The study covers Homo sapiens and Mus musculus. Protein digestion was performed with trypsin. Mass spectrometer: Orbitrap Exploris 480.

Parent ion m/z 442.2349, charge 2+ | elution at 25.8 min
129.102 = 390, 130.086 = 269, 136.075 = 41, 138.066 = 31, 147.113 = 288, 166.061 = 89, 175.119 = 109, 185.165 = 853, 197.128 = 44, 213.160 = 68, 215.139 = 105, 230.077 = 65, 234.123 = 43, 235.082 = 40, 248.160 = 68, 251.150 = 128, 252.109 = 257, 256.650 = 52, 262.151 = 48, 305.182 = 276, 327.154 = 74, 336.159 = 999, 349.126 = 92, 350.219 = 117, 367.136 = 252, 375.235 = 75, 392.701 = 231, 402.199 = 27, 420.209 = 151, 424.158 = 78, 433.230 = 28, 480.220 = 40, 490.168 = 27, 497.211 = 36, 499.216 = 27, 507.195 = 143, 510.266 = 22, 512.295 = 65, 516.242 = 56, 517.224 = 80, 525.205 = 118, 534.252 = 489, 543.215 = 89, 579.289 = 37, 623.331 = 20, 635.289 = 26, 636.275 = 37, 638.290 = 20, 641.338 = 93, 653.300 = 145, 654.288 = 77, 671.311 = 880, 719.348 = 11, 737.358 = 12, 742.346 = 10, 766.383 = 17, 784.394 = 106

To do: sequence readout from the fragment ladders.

The 2+ precursor at m/z 442.2349 corresponds to a neutral mass of 882.455 Da.

Stepping through the y ions from the C-terminus, beginning from water plus a proton (19.018):
y1 147.113: +128.095 = K
y2 248.160: +101.047 = T
y3 305.182: +57.022 = G
y4 420.209: +115.027 = D
y5 534.252: +114.043 = N
y6 671.311: +137.059 = H
y7 784.394: +113.083 = L/I
Gap between the last y ion and the whole peptide (MH+): 99.07 = V

With a proton (1.007) as the starting point, the b ladder from the N-terminus reads:
b2 213.160: +212.153 = perhaps L/I + V (order unknown)
b3 350.219: +137.059 = H
b5 579.289: +229.070 = perhaps D + N (order unknown)
b7 737.358: +158.069 = perhaps A + S, or G + T (order unknown)
Difference between MH+ less water and the last b ion: 128.09 = K

The match is VIHNDGTK (calculated mass 882.456 Da). The masses do not tell L from I, so that choice is not read from the ladders.

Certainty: 99%
Peak identities:
- 147.113: y1
- 248.160: y2
- 305.182: y3
- 420.209: y4
- 534.252: y5
- 671.311: y6
- 336.159: y6^2+
- 784.394: y7
- 392.701: y7^2+
- 213.160: b2
- 350.219: b3
- 579.289: b5
- 737.358: b7
- 129.102: y1-H2O
- 130.086: y1-NH3
- 402.199: y4-H2O
- 516.242: y5-H2O
- 517.224: y5-NH3
- 653.300: y6-H2O
- 654.288: y6-NH3
- 327.154: y6-H2O^2+
- 766.383: y7-H2O
- 719.348: b7-H2O
- 185.165: a2
- 433.230: p-H2O^2+
- 230.077: internal ND
- 251.150: internal IH
- 252.109: internal HN
- 367.136: internal HND
- 424.158: internal HNDG
- 480.220: internal IHND